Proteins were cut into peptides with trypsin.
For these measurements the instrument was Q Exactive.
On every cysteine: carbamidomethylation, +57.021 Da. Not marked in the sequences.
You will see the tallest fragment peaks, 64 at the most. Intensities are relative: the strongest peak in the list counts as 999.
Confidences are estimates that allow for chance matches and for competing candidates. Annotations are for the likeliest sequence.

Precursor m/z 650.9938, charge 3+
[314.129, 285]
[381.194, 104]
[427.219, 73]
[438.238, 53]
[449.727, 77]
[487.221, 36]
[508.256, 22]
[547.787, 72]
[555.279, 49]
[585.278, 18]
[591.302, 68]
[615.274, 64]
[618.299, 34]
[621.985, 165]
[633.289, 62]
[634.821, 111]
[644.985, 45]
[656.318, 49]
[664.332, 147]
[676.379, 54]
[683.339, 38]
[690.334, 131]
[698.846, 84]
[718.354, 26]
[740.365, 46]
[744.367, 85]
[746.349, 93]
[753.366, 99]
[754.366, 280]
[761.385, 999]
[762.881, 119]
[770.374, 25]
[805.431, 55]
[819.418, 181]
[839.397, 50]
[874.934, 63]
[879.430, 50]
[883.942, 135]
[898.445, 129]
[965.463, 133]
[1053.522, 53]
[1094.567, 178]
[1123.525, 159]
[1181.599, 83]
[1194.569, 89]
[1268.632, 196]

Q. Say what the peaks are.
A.
y3 +YQK: 438.238
y5 +PE: 664.332
y6 +P: 761.385
y6²⁺: 381.194
y7 +H: 898.445
y7²⁺: 449.727
y9 +PV: 1094.567
y9²⁺: 547.787
y10 +S: 1181.599
y10²⁺: 591.302
y11 +S: 1268.632
y11²⁺: 634.821
y12²⁺ +Q: 698.846
y13²⁺ +Q: 762.881
y14²⁺ +I: 819.418
y15²⁺ +E: 883.942
y16³⁺ +P: 621.985
b4: 427.219
b5 +Q: 555.279
b6 +Q: 683.339
b7 +S: 770.374
b10 +SPV: 1053.522
y6-NH3: 744.367
y12-NH3²⁺: 690.334
y13-NH3²⁺: 754.366
y15-H2O²⁺: 874.934
b8-H2O: 839.397
prec-H2O³⁺: 644.985
internal PPEY: 487.221

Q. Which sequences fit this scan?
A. SPEIQQSSPVHPPEYQK (secure, 99%)